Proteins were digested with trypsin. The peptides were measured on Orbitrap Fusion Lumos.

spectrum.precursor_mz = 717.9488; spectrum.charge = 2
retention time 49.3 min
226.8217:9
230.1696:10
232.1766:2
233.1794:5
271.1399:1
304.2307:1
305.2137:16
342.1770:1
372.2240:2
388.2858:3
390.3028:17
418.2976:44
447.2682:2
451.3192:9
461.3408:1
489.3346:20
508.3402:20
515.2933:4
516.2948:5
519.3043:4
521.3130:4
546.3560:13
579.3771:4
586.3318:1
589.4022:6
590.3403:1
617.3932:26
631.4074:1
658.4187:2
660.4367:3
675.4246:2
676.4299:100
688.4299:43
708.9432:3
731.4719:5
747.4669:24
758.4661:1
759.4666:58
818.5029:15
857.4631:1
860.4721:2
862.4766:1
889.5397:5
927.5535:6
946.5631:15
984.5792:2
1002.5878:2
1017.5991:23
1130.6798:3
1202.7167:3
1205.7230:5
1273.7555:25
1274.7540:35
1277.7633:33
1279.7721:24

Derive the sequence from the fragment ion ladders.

The neutral mass is 1433.883 Da for the 2+ precursor at m/z 717.9488.

Take water plus a proton (19.018) as the start and read the y series from the C-terminus:
y1 451.3192: +432.3014 = K(+304.21)
y2 508.3402: +57.0210 = G
y3 579.3771: +71.0369 = A
y4 676.4299: +97.0528 = P
y5 747.4669: +71.0370 = A
y6 818.5029: +71.0360 = A
y7 889.5397: +71.0368 = A
y8 946.5631: +57.0234 = G
y9 1017.5991: +71.0360 = A
From the last y ion to the intact peptide (MH+): 417.29 = L/I with the terminal +304.21

b ions read from the N-terminal end; the starting point is a proton (1.007):
b1 418.2976: +417.2903 = L/I with the terminal +304.21
b2 489.3346: +71.0370 = A
b3 546.3560: +57.0214 = G
b4 617.3932: +71.0372 = A
b5 688.4299: +71.0367 = A
b6 759.4666: +71.0367 = A
b8 927.5535: +168.0869 = a gap that may be A + P (this step gives no order)
b9 984.5792: +57.0257 = G
Whole peptide (MH+, less water) minus the last b ion: 432.30 = K(+304.21)

The matched sequence, (tmtpro)-IAGAAAPAGK(tmtpro), has a theoretical mass of 1433.885 Da. The steps do not tell L from I, so the letters chosen there are not shown by the ladders.

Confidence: near certain, 99%
Fragment ions: {"271.1399": "internal-AGAA", "305.2137": "tag ion", "390.3028": "a1", "418.2976": "b1", "451.3192": "y1", "461.3408": "a2", "489.3346": "b2", "508.3402": "y2", "546.3560": "b3", "579.3771": "y3", "589.4022": "a4", "617.3932": "b4", "658.4187": "y4-H2O", "660.4367": "a5", "676.4299": "y4", "688.4299": "b5", "708.9432": "prec-H2O++", "731.4719": "a6", "747.4669": "y5", "759.4666": "b6", "818.5029": "y6", "889.5397": "y7", "927.5535": "b8", "946.5631": "y8", "984.5792": "b9", "1017.5991": "y9"}